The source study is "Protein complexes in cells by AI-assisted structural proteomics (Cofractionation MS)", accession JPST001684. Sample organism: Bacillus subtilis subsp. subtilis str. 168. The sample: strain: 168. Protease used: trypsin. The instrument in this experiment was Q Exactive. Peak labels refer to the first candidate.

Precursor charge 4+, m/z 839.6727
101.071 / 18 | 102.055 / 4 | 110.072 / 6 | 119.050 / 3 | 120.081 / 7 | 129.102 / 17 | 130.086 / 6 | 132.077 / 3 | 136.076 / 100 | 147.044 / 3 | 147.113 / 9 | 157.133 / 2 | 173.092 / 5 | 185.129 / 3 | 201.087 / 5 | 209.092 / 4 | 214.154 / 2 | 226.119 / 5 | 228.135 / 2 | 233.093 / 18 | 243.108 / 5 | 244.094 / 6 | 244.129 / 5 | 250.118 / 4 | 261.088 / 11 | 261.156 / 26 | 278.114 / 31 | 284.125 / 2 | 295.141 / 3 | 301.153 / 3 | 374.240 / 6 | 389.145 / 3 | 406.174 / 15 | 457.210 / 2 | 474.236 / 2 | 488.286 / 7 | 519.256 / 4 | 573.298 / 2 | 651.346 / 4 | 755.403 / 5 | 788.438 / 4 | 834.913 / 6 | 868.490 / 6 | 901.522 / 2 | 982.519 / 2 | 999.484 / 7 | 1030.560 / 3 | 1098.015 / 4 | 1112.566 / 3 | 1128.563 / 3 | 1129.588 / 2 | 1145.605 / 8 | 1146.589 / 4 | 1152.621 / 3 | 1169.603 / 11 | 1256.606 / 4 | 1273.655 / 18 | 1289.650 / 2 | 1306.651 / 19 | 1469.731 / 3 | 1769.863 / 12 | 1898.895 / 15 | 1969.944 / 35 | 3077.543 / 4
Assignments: 147.113 y1, 261.156 y2, 374.240 y3, 488.286 y4, 651.346 y5, 999.484 y8, 1112.566 y9, 1169.603 y10, 1306.651 y11, 1469.731 y12, 834.913 y14²⁺, 1769.863 y15, 1898.895 y16, 1969.944 y17, 278.114 b2, 406.174 b3, 519.256 b4, 788.438 b6, 901.522 b7, 1030.560 b8, 1145.605 b9, 573.298 b9²⁺, 1273.655 b10, 129.102 y1-H2O, 130.086 y1-NH3, 244.129 y2-NH3, 1289.650 y11-NH3, 261.088 b2-NH3, 389.145 b3-NH3, 1128.563 b9-NH3, 1256.606 b10-NH3, 3077.543 b26-H2O, 250.118 a2, 157.133 int LA-CO, 173.092 int TA, 185.129 int LA, 201.087 int AE, 228.135 int IN, 243.108 int NQ, 244.094 int DQ, 301.153 int TAQ, 101.071 imm. Q, 102.055 imm. E, 110.072 imm. H, 120.081 imm. F, 136.076 imm. Y
Sequence: YNQLLRIEDQLAETAQYHGINSFYNLNK [0.99]
Modifications: none; Chemical formula: C150H227N41O47; Monoisotopic mass: 3354.6633 Da; Mass error: -0.5 ppm; Intensity explained: 87%; Cleavages seen: 22 of 27; Protein match: Enolase (eno, P37869); Position in protein: 403-430; Order not fixed by the main ion series: Y1-N2, L5-R6, A15-Q16, N21-F23